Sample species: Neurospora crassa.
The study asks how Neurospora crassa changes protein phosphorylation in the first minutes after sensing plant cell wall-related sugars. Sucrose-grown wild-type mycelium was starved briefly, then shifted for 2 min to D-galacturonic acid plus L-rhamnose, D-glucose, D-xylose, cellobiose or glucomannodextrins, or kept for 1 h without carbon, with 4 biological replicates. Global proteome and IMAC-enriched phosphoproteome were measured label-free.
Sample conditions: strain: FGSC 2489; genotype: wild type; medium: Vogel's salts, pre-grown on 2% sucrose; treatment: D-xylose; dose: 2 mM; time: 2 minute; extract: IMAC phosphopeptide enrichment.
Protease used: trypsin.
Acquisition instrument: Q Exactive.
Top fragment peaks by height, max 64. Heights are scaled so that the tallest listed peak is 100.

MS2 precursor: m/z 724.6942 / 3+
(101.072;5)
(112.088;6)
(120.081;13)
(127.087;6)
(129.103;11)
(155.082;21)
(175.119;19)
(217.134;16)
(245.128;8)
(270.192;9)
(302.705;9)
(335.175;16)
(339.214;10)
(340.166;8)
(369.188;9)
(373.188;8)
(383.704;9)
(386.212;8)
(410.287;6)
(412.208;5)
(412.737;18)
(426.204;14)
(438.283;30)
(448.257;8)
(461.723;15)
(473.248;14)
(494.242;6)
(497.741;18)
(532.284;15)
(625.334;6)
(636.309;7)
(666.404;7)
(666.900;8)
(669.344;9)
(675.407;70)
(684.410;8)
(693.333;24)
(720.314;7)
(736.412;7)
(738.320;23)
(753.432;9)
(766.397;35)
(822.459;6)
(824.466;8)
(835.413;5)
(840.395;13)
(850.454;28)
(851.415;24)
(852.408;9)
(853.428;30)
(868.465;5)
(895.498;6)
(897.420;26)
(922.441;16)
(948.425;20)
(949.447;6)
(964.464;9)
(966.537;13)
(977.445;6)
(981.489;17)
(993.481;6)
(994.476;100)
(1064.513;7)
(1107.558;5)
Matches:
* YM[Oxidation]WQQIKAIPEWSHLEP (low)
Peak identities:
(101.072;5) (unknown)
(112.088;6) (unknown)
(120.081;13) (unknown)
(127.087;6) (unknown)
(129.103;11) (unknown)
(155.082;21) (unknown)
(175.119;19) (unknown)
(217.134;16) (unknown)
(245.128;8) (unknown)
(270.192;9) (unknown)
(302.705;9) (unknown)
(335.175;16) (unknown)
(339.214;10) (unknown)
(340.166;8) (unknown)
(369.188;9) (unknown)
(373.188;8) (unknown)
(383.704;9) (unknown)
(386.212;8) (unknown)
(410.287;6) (unknown)
(412.208;5) (unknown)
(412.737;18) (unknown)
(426.204;14) (unknown)
(438.283;30) (unknown)
(448.257;8) (unknown)
(461.723;15) (unknown)
(473.248;14) (unknown)
(494.242;6) (unknown)
(497.741;18) (b7 2+)
(532.284;15) (unknown)
(625.334;6) (unknown)
(636.309;7) (unknown)
(666.404;7) (unknown)
(666.900;8) (unknown)
(669.344;9) (unknown)
(675.407;70) (unknown)
(684.410;8) (unknown)
(693.333;24) (unknown)
(720.314;7) (unknown)
(736.412;7) (unknown)
(738.320;23) (unknown)
(753.432;9) (unknown)
(766.397;35) (unknown)
(822.459;6) (unknown)
(824.466;8) (unknown)
(835.413;5) (unknown)
(840.395;13) (unknown)
(850.454;28) (unknown)
(851.415;24) (unknown)
(852.408;9) (unknown)
(853.428;30) (unknown)
(868.465;5) (unknown)
(895.498;6) (unknown)
(897.420;26) (y7)
(922.441;16) (unknown)
(948.425;20) (unknown)
(949.447;6) (unknown)
(964.464;9) (b15 2+)
(966.537;13) (unknown)
(977.445;6) (b7-NH3)
(981.489;17) (unknown)
(993.481;6) (unknown)
(994.476;100) (b7)
(1064.513;7) (unknown)
(1107.558;5) (y9)